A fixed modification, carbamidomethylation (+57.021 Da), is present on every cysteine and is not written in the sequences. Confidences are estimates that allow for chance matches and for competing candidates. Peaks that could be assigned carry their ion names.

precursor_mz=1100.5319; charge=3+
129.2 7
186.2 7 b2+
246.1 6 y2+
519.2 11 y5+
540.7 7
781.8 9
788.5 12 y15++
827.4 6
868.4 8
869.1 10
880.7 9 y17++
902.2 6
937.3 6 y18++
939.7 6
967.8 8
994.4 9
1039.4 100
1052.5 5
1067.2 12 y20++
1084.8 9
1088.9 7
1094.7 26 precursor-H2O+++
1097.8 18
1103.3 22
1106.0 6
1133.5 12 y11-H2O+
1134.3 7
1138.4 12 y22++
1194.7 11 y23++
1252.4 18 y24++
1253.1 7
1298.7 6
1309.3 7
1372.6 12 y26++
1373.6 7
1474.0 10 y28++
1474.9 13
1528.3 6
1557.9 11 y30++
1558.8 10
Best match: GKPASDQLDLAAEMLALPGNRDTTAEDGTDAR (good, 90%)
Mods: none
Formula: C135H223N41O53S
Monoisotopic mass: 3298.5736 Da
Precursor mass error: +0.1 ppm
Matched intensity: 37%
Cleavages seen: 12 of 31

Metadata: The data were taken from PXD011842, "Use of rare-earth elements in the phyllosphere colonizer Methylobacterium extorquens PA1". Organism: Methylorubrum extorquens PA1. The sample: strain: PA1; material: bacterial cells. Proteolysis: trypsin. The peptide ions were fragmented by HCD; the mass spectrometer was Orbitrap Fusion. Fragments were measured at unit resolution, so match them within 0.5 m/z.